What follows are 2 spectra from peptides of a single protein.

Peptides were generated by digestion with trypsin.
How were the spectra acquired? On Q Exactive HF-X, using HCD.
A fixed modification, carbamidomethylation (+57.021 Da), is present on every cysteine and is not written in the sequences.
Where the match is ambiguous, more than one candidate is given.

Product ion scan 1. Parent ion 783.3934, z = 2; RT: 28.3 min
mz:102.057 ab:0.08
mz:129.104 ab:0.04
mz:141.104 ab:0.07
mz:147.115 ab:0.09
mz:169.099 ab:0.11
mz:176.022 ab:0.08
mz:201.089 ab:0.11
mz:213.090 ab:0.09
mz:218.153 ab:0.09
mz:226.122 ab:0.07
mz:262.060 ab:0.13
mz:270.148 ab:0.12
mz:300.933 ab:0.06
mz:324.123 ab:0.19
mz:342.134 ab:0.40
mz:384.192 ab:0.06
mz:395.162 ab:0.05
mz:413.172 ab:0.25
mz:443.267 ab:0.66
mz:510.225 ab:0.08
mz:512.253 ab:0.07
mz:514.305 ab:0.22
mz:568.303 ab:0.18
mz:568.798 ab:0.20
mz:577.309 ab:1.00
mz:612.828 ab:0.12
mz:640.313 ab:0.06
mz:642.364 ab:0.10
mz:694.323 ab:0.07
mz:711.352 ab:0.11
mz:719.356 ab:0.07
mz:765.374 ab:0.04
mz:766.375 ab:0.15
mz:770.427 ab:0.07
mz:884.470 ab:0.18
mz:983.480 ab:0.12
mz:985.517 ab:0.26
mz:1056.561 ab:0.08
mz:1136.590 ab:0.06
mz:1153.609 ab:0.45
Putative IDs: {"(pyro)-QTEAPATNQQAPQAK": 0.99}
Fragment ions: 577.309 y11^2+, 443.267 y4, 1153.609 y11, 342.134 b3, 985.517 y9, 413.172 b4, 514.305 y5, 568.798 y11-17^2+, 324.123 b3-18, 568.303 y11-18^2+, 884.470 y8, 270.148 internal PAT, 612.828 y12^2+, 169.099 internal AP, 201.089 internal EA, 642.364 y6, 147.115 y1, 213.090 b2, 218.153 y2, 510.225 b5, 1056.561 y10, 102.057 immonium E, 719.356 y14-17^2+, 512.253 internal PATNQ, 226.122 internal PQ, 770.427 y7, 141.104 internal AP-28, 640.313 internal PATNQQ, 384.192 internal PATN, 1136.590 y11-17, 395.162 b4-18, 129.104 y1-18

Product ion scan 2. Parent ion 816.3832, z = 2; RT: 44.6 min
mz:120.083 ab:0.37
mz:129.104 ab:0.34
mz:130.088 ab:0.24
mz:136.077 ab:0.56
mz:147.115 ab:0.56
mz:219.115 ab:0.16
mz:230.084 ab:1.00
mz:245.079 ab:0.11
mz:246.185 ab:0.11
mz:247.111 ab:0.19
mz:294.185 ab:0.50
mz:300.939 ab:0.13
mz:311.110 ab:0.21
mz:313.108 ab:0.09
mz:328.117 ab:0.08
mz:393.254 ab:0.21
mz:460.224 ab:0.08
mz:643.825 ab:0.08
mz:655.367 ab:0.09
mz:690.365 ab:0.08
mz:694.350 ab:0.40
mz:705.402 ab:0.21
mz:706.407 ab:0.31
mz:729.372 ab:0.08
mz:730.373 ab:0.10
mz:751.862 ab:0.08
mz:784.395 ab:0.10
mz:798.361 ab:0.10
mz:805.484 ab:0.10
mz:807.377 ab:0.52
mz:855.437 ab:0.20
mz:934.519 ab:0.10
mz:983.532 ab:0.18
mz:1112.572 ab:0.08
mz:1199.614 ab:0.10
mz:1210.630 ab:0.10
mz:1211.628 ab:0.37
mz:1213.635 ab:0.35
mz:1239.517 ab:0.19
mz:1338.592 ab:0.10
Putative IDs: {"EDTSSEKAEFDVFK": 0.99}
Fragment ions: 147.115 y1, 807.377 precursor-18^2+, 294.185 y2, 694.350 y12^2+, 120.083 immonium F, 129.104 y1-18, 130.088 y1-17, 393.254 y3, 855.437 y7, 1239.517 b11, 983.532 y8, 245.079 b2, 784.395 y6, 1199.614 y10, 1338.592 b12, 1112.572 y9, 643.825 y11^2+, 751.862 y13^2+, 328.117 b3-18

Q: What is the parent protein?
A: Cell division protein FtsZ (ftsZ, A0AAW9K2R4, Carnobacterium maltaromaticum).

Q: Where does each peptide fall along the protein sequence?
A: QTEAPATNQQAPQAK (344-358), EDTSSEKAEFDVFK (384-397).

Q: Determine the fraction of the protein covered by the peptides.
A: 29 of the 424 residues, or 7%.